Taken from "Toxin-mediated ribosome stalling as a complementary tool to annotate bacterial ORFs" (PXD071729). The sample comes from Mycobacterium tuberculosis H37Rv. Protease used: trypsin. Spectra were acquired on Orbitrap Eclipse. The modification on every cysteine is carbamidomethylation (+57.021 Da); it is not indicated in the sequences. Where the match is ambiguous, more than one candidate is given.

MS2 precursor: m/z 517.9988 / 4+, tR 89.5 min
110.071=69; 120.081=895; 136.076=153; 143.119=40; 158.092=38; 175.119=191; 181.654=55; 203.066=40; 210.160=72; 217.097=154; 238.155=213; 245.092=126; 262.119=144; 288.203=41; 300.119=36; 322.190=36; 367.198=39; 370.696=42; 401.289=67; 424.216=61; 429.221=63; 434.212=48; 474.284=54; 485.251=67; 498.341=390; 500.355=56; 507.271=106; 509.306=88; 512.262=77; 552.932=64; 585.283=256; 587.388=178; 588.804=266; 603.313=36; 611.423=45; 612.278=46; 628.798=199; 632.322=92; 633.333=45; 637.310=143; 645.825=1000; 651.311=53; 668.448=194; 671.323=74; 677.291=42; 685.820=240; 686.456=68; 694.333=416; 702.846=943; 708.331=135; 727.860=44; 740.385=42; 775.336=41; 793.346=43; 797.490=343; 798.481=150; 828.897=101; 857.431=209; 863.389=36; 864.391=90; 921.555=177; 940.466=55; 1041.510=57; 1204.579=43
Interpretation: SDIPSDLHYTAEHEWIR (prob. 0.99)
Bond coverage: 12 of 16 | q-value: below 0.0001 | From protein: Glycine cleavage system H protein (gcvH, P9WN55) | Protein positions: 2-18 | Species: Mycobacterium tuberculosis | Observed mass: 2067.966 Da
Ion assignments:
110.071=69 [imm(H)]; 120.081=895 [unassigned]; 136.076=153 [imm(Y)]; 143.119=40 [unassigned]; 158.092=38 [y1-NH3]; 175.119=191 [y1]; 181.654=55 [unassigned]; 203.066=40 [b2]; 210.160=72 [unassigned]; 217.097=154 [unassigned]; 238.155=213 [unassigned]; 245.092=126 [unassigned]; 262.119=144 [unassigned]; 288.203=41 [y2]; 300.119=36 [unassigned]; 322.190=36 [unassigned]; 367.198=39 [unassigned]; 370.696=42 [y5^2]; 401.289=67 [unassigned]; 424.216=61 [unassigned]; 429.221=63 [unassigned]; 434.212=48 [unassigned]; 474.284=54 [y3]; 485.251=67 [unassigned]; 498.341=390 [unassigned]; 500.355=56 [unassigned]; 507.271=106 [unassigned]; 509.306=88 [unassigned]; 512.262=77 [unassigned]; 552.932=64 [y13^3]; 585.283=256 [y14^3]; 587.388=178 [unassigned]; 588.804=266 [unassigned]; 603.313=36 [unassigned]; 611.423=45 [unassigned]; 612.278=46 [unassigned]; 628.798=199 [unassigned]; 632.322=92 [unassigned]; 633.333=45 [unassigned]; 637.310=143 [unassigned]; 645.825=1000 [unassigned]; 651.311=53 [unassigned]; 668.448=194 [unassigned]; 671.323=74 [y10^2]; 677.291=42 [unassigned]; 685.820=240 [unassigned]; 686.456=68 [unassigned]; 694.333=416 [unassigned]; 702.846=943 [unassigned]; 708.331=135 [unassigned]; 727.860=44 [y11^2]; 740.385=42 [y5]; 775.336=41 [unassigned]; 793.346=43 [unassigned]; 797.490=343 [unassigned]; 798.481=150 [unassigned]; 828.897=101 [y13^2]; 857.431=209 [unassigned]; 863.389=36 [unassigned]; 864.391=90 [unassigned]; 921.555=177 [unassigned]; 940.466=55 [y7]; 1041.510=57 [y8]; 1204.579=43 [y9]